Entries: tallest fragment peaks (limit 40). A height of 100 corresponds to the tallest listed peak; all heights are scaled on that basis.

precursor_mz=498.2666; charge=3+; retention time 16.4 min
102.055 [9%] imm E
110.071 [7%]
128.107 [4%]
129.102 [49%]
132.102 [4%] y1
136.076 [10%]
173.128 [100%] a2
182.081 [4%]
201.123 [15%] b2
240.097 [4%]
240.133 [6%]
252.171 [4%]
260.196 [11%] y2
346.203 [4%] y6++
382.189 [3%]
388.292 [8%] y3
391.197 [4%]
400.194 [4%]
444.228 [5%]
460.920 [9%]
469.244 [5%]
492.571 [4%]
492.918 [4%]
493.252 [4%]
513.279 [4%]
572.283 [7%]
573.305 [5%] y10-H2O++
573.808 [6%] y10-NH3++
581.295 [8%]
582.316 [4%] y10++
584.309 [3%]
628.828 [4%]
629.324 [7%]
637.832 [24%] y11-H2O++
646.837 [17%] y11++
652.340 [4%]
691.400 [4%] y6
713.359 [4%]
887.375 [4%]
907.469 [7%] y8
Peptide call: SIEQKTDTSDKKL
Match probability: 0.99
Modifications: none
Theoretical neutral mass: 1491.7781 Da
Precursor error: -0.1 ppm
Explained intensity: 56%
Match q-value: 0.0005
Observed mass: 1491.778 Da
Order not shown by the fragments: S1-I2, Q4-K5, T6-D7, T8-D10

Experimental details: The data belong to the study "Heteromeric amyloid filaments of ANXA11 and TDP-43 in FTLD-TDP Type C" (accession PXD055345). This one is from Homo sapiens. Conditions of this sample: material: prefrontal cortex, sarkosyl-insoluble filament extract; clinical group: FTLD-TDP type C; extract: sarkosyl-insoluble, chymotrypsin digest; fraction: 1. Proteolytic enzyme: chymotrypsin. Spectra were acquired by HCD fragmentation; the instrument was Q Exactive Plus.